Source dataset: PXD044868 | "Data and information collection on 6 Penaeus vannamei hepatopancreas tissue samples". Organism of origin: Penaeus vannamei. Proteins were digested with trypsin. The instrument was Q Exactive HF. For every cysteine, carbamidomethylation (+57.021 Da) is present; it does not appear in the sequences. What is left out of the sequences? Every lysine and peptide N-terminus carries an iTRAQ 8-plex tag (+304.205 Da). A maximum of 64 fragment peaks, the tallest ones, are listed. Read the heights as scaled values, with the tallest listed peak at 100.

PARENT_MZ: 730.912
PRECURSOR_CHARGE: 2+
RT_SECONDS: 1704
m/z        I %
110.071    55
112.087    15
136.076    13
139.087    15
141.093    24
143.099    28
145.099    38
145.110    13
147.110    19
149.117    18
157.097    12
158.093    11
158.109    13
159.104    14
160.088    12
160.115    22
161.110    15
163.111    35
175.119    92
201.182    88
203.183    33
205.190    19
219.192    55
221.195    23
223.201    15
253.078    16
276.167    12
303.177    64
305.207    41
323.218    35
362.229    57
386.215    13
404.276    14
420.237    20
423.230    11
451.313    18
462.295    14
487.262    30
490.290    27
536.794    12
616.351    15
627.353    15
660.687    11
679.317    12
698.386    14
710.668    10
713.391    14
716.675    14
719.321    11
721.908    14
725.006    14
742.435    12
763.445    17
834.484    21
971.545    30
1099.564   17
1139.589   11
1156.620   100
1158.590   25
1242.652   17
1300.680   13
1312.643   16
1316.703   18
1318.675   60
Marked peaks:
| m/z | ion |
|---|---|
| 175.119 | y1 |
| 276.167 | y2 |
| 763.445 | y6 |
| 834.484 | y7 |
| 971.545 | y8 |
| 362.229 | b1 |
| 490.290 | b2 |
| 627.353 | b3 |
| 698.386 | b4 |
| 423.230 | b5^2 |
| 487.262 | b6^2 |
| 536.794 | b7^2 |
| 158.093 | y1-17 |
| 462.295 | a2 |
| 721.908 | precursor-18^2 |
| 110.071 | immonium H |
| 112.087 | immonium R-17 |
Shortlist:
1. GQHAFQVITR (0.99)
Modifications: only the fixed ones; Intensity explained: 28%; Cleavages seen: 9 of 9; From protein: Putative hemocytin (C7M84_019118, A0A3R7P7D5); Residues: 2583-2592; Precursor neutral mass: 1459.809 Da